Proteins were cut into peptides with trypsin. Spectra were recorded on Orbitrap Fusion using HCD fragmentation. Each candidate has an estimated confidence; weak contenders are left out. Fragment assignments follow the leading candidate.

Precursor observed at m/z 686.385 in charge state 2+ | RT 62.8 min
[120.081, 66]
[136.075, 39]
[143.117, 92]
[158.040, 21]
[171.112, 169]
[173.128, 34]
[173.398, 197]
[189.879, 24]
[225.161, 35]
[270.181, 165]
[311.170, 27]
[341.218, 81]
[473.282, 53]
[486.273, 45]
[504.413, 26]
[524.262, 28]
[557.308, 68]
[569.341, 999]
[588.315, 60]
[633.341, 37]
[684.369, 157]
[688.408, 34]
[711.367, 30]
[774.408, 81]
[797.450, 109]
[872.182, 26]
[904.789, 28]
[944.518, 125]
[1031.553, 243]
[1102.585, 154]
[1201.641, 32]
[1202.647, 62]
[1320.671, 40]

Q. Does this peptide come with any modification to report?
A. No, none.

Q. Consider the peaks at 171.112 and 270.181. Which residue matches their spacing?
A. Between the peaks lies a gap of 99.069, matching valine (V), for which the residue mass is 99.068.

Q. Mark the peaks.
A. 569.341 y5+ | 1031.553 y9+ | 171.112 b2+ | 270.181 b3+ | 684.369 y6+ | 1102.585 y10+ | 944.518 y8+ | 797.450 y7+ | 143.117 a2+ | 341.218 b4+ | 557.308 b6-H2O+ | 120.081 imm(F) | 688.408 b7+ | 1201.641 y11+

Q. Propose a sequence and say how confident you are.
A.
#1 AVVASFLDPPLSR | secure, 99%